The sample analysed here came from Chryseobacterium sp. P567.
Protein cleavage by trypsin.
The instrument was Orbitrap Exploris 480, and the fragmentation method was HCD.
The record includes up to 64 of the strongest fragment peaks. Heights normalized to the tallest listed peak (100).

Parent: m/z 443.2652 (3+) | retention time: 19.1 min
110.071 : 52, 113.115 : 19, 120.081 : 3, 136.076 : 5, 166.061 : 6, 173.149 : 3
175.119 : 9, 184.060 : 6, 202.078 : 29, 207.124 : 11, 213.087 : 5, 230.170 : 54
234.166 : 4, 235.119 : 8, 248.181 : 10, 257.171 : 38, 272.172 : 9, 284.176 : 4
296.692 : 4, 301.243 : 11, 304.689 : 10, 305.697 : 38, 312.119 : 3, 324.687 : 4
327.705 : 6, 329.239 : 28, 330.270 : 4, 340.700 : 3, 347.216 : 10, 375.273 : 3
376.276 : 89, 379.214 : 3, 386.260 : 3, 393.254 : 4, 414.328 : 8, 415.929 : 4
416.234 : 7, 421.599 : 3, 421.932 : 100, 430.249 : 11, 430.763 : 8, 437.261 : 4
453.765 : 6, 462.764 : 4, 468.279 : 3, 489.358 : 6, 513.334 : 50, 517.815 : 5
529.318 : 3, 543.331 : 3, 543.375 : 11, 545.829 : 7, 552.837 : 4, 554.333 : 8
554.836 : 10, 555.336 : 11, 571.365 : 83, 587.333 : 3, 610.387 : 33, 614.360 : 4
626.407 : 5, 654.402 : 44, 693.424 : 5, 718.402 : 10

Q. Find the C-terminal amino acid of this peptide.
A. K = lysine.

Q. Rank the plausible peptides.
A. [TMT6plex]-VIEM[Oxidation]PHK[TMT6plex]
Posterior probability: 95%
Other contenders: none

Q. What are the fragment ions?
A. 376.28 -> y1, 513.33 -> y2, 257.17 -> y2++, 610.39 -> y3, 305.70 -> y3++, 379.21 -> y4++, 329.24 -> b1, 571.37 -> b3, 718.40 -> b4, 693.42 -> y4-CH4SO, 347.22 -> y4-CH4SO++, 654.40 -> b4-CH4SO, 301.24 -> a1, 414.33 -> a2, 543.38 -> a3, 421.93 -> parent-CH4SO+++, 437.26 -> parent-H2O+++, 207.12 -> internal PH-CO, 235.12 -> internal PH, 110.07 -> imm(H), 230.17 -> whole tag

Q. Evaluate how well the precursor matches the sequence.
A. The deviation from the calculated m/z of 443.2651 is +0.2 ppm.